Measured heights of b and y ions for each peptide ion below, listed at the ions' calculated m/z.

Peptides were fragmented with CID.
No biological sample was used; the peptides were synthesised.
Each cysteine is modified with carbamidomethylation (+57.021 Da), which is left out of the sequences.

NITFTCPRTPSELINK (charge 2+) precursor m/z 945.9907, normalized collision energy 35
BEGIN PEAKS
- 329.18,30 [b3]
- 374.24,60 [y3]
- 476.25,20 [b4]
- 487.32,130 [y4]
- 529.30,10 [y9^2]
- 546.27,10 [b9^2]
- 577.30,50 [b5]
- 594.80,10 [b10^2]
- 616.37,40 [y5]
- 638.31,30 [b11^2]
- 657.85,50 [y11^2]
- 702.83,170 [b12^2]
- 703.40,90 [y6]
- 708.37,90 [y12^2]
- 737.33,90 [b6]
- 759.37,220 [b13^2]
- 781.90,180 [y13^2]
- 800.45,200 [y7]
- 815.92,70 [b14^2]
- 832.43,999 [y14^2]
- 834.38,30 [b7]
- 872.94,80 [b15^2]
- 888.97,80 [y15^2]
- 901.50,150 [y8]
- 990.48,130 [b8]
- 1057.60,30 [y9]
- 1091.53,220 [b9]
- 1154.65,569 [y10]
- 1275.61,50 [b11]
- 1314.68,250 [y11]
- 1404.66,440 [b12]
- 1415.73,250 [y12]
- 1517.74,330 [b13]
- 1562.80,90 [y13]
- 1630.83,559 [b14]
- 1663.85,150 [y14]
- 1744.87,90 [b15]
END PEAKS

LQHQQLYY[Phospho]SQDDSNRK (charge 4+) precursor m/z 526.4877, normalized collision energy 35
BEGIN PEAKS
- 242.15,20 [b2]
- 252.65,90 [y4^2]
- 254.14,10 [b4^2]
- 303.21,10 [y2]
- 310.16,110 [y5^2]
- 318.17,50 [b5^2]
- 367.68,30 [y6^2]
- 374.71,60 [b6^2]
- 379.21,70 [b3]
- 417.26,20 [y3]
- 431.70,10 [y7^2]
- 452.51,260 [y10^3]
- 456.24,20 [b7^2]
- 475.22,110 [y8^2]
- 490.21,170 [y11^3]
- 504.29,80 [y4]
- 507.27,80 [b4]
- 575.58,30 [y13^3]
- 577.76,20 [b8^2]
- 596.74,350 [y9^2]
- 619.32,40 [y5]
- 621.27,370 [b9^2]
- 635.33,130 [b5]
- 652.95,150 [b15^3]
- 663.95,70 [y15^3]
- 678.27,999 [y10^2]
- 685.30,20 [b10^2]
- 734.34,210 [y6]
- 742.81,30 [b11^2]
- 748.41,70 [b6]
- 798.84,10 [y12^2]
- 800.33,30 [b12^2]
- 911.47,20 [b7]
- 949.43,10 [y8]
END PEAKS

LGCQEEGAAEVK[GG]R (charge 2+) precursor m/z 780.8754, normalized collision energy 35
BEGIN PEAKS
- 331.14,80 [b3]
- 417.26,320 [y2]
- 459.20,80 [b4]
- 516.33,440 [y3]
- 551.78,10 [y9^2]
- 588.24,110 [b5]
- 615.81,20 [y10^2]
- 645.37,500 [y4]
- 695.82,280 [y11^2]
- 716.40,699 [y5]
- 717.29,300 [b6]
- 724.33,290 [y12^2]
- 787.44,160 [y6]
- 844.46,999 [y7]
- 845.35,370 [b8]
- 916.38,120 [b9]
- 973.51,579 [y8]
- 1045.43,120 [b10]
- 1102.55,340 [y9]
- 1144.49,120 [b11]
- 1230.61,120 [y10]
- 1386.63,160 [b12]
END PEAKS

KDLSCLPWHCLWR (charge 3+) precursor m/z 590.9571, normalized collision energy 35
BEGIN PEAKS
- 175.12,10 [y1]
- 244.13,20 [b2]
- 357.21,20 [b3]
- 359.18,110 [b6^2]
- 361.20,50 [y2]
- 386.19,70 [y5^2]
- 444.25,20 [b4]
- 474.28,60 [y3]
- 479.23,20 [y6^2]
- 500.75,30 [b8^2]
- 527.76,160 [y7^2]
- 569.28,170 [b9^2]
- 584.30,60 [y8^2]
- 604.28,20 [b5]
- 634.31,150 [y4]
- 649.29,30 [b10^2]
- 664.31,90 [y9^2]
- 705.84,30 [b11^2]
- 707.83,190 [y10^2]
- 717.36,50 [b6]
- 764.37,320 [y11^2]
- 771.37,130 [y5]
- 798.88,40 [b12^2]
- 814.41,20 [b7]
- 821.88,999 [y12^2]
- 957.45,20 [y6]
- 1000.49,30 [b8]
- 1054.50,120 [y7]
END PEAKS

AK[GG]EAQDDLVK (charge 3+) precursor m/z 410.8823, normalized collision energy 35
BEGIN PEAKS
- 147.11,150 [y1]
- 157.59,20 [b2^2]
- 222.12,40 [b3^2]
- 237.65,10 [y4^2]
- 246.18,100 [y2]
- 257.63,350 [b4^2]
- 295.16,90 [y5^2]
- 314.18,250 [b2]
- 321.66,599 [b5^2]
- 359.27,320 [y3]
- 379.18,150 [b6^2]
- 394.71,180 [y7^2]
- 436.69,120 [b7^2]
- 443.22,190 [b3]
- 459.23,90 [y8^2]
- 474.29,250 [y4]
- 493.23,180 [b8^2]
- 514.26,210 [b4]
- 542.77,130 [b9^2]
- 580.30,40 [y9^2]
- 589.32,999 [y5]
- 642.32,50 [b5]
- 717.38,210 [y6]
- 788.41,20 [y7]
- 872.37,10 [b7]
- 985.46,20 [b8]
END PEAKS

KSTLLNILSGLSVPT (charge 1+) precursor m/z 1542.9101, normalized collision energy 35
BEGIN PEAKS
- 770.48,30 [b7]
- 883.56,40 [b8]
- 970.59,30 [b9]
- 1027.61,20 [b10]
- 1140.70,130 [b11]
- 1227.73,80 [b12]
- 1326.80,999 [b13]
- 1327.78,80 [y13]
- 1423.85,20 [b14]
END PEAKS

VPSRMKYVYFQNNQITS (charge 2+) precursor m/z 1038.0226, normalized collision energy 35
BEGIN PEAKS
- 440.26,80 [b4]
- 562.28,20 [y5]
- 571.30,80 [b5]
- 676.33,40 [y6]
- 699.40,380 [b6]
- 700.36,190 [b11^2]
- 752.88,20 [y12^2]
- 757.38,50 [b12^2]
- 804.38,110 [y7]
- 814.41,60 [b13^2]
- 818.40,20 [y13^2]
- 862.46,410 [b7]
- 878.44,599 [b14^2]
- 896.45,70 [y14^2]
- 934.98,559 [b15^2]
- 939.96,110 [y15^2]
- 951.45,130 [y8]
- 961.53,999 [b8]
- 985.50,689 [b16^2]
- 988.49,190 [y16^2]
- 1114.52,170 [y9]
- 1124.59,639 [b9]
- 1213.58,60 [y10]
- 1271.66,430 [b10]
- 1376.65,60 [y11]
- 1399.72,270 [b11]
- 1504.74,30 [y12]
- 1513.76,120 [b12]
- 1627.80,70 [b13]
- 1635.78,20 [y13]
- 1755.86,20 [b14]
END PEAKS